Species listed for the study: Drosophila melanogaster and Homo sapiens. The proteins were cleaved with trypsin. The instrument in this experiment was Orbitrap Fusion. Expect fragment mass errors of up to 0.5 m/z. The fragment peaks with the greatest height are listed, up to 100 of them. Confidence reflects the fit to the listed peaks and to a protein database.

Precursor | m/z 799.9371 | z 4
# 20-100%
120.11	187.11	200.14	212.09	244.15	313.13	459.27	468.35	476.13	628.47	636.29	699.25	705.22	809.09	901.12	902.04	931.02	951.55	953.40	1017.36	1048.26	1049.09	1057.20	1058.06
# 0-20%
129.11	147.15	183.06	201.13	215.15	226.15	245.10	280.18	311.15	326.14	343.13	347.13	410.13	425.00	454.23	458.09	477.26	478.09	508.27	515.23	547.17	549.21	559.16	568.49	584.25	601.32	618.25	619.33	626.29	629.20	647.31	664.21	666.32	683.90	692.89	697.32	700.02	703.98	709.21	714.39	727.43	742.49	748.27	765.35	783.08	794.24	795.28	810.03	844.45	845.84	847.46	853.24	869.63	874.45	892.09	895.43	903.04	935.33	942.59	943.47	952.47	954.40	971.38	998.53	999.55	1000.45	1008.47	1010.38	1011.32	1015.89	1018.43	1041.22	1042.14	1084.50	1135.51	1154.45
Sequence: EPVPAAAFTSLPNTPSPLISAHSTLATAPIPK
Estimated probability: 99%
Alternatives: -
Elemental formula: C146H234N36O44
Bond coverage: 15 of 31
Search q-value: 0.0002
Protein match: Uncharacterized protein, isoform B (Dmel\CG10600, B7YZX6)
Position in protein: 1216-1247
Measured neutral mass: 3195.719 Da
Annotation:
y1+	147.15
y2+	244.15
y4+	454.23
y6+	626.29
y7+	697.32
y10+	998.53
y11+	1135.51
y16++	809.09
y18++	901.12
y19++	951.55
y20++	1008.47
y21++	1057.20
y21+++	705.22
b3+	326.14
b7+	636.29
b10+	971.38
b11+	1084.50
y1-H2O+	129.11
y21-H2O++	1048.26
b8-H2O+	765.35
imm. F	120.11